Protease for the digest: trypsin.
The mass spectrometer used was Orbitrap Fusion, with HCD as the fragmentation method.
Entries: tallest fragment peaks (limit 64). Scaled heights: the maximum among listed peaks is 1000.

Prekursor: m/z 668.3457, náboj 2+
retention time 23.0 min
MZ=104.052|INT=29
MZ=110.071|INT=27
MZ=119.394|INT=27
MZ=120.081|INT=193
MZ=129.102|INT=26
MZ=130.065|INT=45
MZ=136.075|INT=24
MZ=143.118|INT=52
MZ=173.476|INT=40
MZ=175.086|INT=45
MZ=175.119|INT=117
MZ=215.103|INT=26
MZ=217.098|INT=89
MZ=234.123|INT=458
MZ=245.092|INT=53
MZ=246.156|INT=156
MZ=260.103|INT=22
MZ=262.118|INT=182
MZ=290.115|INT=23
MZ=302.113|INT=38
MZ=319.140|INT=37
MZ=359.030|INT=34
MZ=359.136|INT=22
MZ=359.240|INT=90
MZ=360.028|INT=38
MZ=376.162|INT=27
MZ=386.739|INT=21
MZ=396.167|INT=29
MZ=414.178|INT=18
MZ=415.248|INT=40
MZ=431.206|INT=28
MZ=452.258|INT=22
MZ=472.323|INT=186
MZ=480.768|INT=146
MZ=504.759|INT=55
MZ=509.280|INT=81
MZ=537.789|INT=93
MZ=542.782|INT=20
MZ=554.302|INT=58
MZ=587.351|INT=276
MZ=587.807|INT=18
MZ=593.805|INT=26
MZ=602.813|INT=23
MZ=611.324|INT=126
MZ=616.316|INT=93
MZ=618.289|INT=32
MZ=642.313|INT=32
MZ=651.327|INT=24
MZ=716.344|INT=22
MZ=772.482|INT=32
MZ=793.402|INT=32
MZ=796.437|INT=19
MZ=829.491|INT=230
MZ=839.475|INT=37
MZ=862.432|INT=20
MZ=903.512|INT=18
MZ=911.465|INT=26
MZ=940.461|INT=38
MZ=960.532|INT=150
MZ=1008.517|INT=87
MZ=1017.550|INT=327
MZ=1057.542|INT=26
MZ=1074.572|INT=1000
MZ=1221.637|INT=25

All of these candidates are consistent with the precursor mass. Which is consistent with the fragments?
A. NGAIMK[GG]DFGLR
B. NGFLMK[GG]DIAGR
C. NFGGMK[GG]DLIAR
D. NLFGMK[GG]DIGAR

Best fit: C
Number of matched b and y ions: 3 for A, 6 for B, 18 for C and 4 for D.

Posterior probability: 99%
What each peak is: 1074.572 [y9+] | 234.123 [a2+] | 1017.550 [y8+] | 587.351 [y5+] | 829.491 [y6+] | 120.081 [F immonium] | 472.323 [y4+] | 262.118 [b2+] | 246.156 [y2+] | 960.532 [y7+] | 480.768 [y7++] | 611.324 [y10++] | 175.119 [y1+] | 537.789 [y9++] | 359.240 [y3+] | 509.280 [y8++] | 245.092 [b2-NH3+] | 415.248 [y6++] | 302.113 [b3-NH3+] | 319.140 [b3+] | 104.052 [M immonium] | 431.206 [internal-GMK[GG]] | 376.162 [b4+] | 1057.542 [y9-NH3+] | 1221.637 [y10+] | 602.813 [y10-NH3++] | 359.136 [b4-NH3+]